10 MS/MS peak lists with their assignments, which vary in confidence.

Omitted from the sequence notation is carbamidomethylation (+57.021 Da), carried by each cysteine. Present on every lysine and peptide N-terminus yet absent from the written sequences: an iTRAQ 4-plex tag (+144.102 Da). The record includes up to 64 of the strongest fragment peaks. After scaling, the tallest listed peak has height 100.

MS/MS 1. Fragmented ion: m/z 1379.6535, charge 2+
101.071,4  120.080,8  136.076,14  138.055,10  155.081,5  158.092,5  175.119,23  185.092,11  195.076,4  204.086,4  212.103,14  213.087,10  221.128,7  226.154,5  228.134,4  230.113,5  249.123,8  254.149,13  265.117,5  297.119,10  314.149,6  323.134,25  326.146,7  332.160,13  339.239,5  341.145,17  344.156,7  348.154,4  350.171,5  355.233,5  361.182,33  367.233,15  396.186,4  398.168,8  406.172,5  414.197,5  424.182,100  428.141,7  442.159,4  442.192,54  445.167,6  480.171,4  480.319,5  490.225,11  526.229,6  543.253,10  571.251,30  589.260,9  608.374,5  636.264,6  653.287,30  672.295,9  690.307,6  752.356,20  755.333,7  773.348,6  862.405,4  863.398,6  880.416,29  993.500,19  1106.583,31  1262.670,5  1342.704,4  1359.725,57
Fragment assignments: none
What it could be: unidentified

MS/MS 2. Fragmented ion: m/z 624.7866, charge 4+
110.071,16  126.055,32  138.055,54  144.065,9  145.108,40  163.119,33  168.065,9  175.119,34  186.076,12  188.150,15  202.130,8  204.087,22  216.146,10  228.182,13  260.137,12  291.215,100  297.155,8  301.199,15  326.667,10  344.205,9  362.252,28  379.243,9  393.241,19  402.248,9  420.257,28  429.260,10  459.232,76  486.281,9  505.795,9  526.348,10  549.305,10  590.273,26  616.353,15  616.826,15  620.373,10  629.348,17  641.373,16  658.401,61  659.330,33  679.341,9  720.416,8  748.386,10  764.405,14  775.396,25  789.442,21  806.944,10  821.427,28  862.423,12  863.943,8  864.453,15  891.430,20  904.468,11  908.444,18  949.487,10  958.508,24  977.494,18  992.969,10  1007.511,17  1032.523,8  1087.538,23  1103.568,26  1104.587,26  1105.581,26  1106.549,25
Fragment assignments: none
What it could be: none found

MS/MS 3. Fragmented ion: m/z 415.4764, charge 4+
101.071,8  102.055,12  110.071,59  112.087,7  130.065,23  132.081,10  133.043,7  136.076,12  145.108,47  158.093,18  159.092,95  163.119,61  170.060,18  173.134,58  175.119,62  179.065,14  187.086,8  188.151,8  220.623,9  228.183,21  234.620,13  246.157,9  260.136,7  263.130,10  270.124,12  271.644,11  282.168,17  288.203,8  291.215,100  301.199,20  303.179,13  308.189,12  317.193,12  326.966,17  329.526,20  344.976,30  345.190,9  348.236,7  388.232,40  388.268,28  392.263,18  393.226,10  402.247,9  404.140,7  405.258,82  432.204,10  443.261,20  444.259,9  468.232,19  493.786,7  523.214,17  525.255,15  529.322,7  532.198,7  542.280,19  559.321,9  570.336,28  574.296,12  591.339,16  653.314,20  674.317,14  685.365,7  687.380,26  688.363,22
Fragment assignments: none
What it could be: no reliable match

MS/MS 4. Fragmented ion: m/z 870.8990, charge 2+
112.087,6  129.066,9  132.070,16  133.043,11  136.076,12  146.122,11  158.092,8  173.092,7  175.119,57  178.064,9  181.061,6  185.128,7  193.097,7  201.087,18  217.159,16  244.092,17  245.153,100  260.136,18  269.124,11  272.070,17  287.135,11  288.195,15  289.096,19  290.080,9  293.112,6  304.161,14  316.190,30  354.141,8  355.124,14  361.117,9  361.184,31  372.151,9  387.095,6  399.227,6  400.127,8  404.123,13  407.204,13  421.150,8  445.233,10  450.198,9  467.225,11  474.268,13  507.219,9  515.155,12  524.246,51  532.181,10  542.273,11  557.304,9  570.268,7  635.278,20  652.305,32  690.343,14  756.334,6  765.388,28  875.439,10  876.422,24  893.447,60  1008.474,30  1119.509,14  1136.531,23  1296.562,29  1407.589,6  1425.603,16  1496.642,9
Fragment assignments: none
What it could be: no reliable match

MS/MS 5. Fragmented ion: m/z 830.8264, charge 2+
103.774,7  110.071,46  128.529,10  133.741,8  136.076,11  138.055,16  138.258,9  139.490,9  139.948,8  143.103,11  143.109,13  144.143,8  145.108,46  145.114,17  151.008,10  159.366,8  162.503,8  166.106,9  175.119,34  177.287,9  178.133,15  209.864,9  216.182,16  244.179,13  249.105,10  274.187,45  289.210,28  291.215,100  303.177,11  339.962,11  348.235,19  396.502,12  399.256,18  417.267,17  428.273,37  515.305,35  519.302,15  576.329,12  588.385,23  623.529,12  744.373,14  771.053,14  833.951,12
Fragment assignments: none
What it could be: unknown

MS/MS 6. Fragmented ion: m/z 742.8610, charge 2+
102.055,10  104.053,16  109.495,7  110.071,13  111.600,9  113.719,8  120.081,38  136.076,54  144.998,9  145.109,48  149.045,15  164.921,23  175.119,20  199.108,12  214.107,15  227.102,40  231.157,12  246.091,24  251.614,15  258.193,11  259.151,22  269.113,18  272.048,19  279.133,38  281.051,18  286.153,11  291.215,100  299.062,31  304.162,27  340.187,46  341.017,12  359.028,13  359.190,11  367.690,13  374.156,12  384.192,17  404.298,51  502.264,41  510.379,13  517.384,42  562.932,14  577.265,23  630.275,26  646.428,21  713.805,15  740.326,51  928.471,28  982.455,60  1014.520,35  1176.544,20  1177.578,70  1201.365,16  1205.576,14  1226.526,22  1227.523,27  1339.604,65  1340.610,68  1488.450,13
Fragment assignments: none
What it could be: not identified

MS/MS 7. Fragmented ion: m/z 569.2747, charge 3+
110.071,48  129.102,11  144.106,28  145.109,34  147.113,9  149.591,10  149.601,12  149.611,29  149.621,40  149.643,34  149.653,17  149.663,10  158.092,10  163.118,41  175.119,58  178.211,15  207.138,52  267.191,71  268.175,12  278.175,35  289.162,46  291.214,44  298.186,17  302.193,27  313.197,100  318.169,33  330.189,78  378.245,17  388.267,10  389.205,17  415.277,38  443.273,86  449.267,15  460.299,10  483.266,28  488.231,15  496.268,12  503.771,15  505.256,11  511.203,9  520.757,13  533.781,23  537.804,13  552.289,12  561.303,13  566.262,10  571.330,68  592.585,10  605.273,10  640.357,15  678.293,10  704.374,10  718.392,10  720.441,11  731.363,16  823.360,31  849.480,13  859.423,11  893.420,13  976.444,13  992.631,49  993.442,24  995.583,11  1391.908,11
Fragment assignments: none
What it could be: no peptide assigned

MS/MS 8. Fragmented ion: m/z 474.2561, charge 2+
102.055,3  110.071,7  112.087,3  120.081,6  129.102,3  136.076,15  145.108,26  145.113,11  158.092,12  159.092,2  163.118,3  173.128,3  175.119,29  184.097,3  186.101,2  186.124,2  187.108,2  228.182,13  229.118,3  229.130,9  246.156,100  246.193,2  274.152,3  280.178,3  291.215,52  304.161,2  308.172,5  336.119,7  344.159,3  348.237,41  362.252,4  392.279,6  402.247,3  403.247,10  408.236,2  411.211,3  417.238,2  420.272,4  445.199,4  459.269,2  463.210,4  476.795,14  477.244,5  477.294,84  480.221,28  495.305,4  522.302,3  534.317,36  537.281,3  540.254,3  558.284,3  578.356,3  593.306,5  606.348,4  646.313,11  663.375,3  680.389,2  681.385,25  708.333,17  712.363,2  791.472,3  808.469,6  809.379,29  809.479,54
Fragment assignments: none
What it could be: unidentified

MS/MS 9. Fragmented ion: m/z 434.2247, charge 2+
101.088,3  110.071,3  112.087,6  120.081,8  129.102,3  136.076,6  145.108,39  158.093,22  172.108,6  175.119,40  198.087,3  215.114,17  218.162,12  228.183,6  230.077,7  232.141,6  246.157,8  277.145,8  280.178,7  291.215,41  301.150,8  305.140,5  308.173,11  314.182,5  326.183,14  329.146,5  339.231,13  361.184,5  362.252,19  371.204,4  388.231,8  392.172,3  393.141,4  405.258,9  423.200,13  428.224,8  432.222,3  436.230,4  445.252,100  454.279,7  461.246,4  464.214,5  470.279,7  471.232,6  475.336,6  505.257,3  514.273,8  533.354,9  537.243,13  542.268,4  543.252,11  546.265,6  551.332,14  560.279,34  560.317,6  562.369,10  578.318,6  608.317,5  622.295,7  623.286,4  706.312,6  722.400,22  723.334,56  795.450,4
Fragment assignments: none
What it could be: unidentified

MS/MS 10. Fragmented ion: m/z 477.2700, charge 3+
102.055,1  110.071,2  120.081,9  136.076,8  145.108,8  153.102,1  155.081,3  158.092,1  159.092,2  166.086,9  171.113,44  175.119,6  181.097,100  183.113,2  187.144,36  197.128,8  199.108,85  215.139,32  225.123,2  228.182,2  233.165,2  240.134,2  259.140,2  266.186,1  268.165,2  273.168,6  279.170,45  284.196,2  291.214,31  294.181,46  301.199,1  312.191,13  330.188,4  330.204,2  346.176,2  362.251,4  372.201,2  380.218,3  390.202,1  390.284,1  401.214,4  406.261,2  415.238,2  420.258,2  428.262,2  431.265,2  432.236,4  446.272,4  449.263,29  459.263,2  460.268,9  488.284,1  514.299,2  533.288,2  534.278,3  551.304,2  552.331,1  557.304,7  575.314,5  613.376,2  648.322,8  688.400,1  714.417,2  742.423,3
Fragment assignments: none
What it could be: no peptide assigned

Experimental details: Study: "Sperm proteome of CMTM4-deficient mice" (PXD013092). In terms of species, the sample is from Mus musculus. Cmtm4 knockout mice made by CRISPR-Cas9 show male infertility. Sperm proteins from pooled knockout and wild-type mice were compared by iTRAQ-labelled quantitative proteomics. Conditions of this sample: material: sperm; itraq mix: Cmtm4 knockout and wild type. Digest: trypsin. Data acquired on Q Exactive.